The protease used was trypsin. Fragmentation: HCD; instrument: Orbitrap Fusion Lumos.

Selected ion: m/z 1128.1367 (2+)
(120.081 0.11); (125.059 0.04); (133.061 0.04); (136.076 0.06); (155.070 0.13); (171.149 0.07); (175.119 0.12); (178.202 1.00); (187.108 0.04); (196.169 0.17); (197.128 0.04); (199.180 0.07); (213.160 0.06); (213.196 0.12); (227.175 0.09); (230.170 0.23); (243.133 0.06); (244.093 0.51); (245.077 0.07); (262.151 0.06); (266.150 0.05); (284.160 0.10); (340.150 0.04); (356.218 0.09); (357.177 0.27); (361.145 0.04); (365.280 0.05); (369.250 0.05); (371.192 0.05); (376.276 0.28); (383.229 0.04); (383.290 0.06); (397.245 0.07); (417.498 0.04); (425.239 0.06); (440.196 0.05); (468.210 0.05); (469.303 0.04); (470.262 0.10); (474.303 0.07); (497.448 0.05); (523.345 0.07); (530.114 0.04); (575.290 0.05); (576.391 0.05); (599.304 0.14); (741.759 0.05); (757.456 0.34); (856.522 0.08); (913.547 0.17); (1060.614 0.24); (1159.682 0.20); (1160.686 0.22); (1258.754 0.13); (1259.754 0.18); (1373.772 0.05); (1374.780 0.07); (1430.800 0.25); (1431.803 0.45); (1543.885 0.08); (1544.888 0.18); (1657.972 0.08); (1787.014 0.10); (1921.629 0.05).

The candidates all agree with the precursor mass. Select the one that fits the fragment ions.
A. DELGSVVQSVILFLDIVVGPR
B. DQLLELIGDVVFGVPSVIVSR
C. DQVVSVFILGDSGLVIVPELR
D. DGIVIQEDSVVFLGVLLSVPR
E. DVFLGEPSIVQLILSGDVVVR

DQLLELIGDVVFGVPSVIVSR, candidate B. Matches among the b and y ions: 2 for A, 16 for B, 2 for C, 1 for D and 1 for E.

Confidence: firm
Assigned peaks: 244.093 (b2) | 757.456 (y7) | 357.177 (b3) | 1430.800 (y14) | 1060.614 (y10) | 1160.686 (y11 isotope) | 1159.682 (y11) | 1259.754 (y12 isotope) | 913.547 (y9) | 599.304 (b5) | 1258.754 (y12) | 175.119 (y1) | 120.081 (imm. F) | 470.262 (b4) | 284.160 (int VPS) | 356.218 (int LLE) | 856.522 (y8) | 1543.885 (y15) | 1374.780 (y13 isotope) | 474.303 (y4) | 397.245 (int PSVI) | 262.151 (y2) | 1373.772 (y13) | 266.150 (int VPS-H2O) | 371.192 (int GDVV) | 383.229 (int VPSV) | 340.150 (b3-NH3) | 469.303 (int LLEL)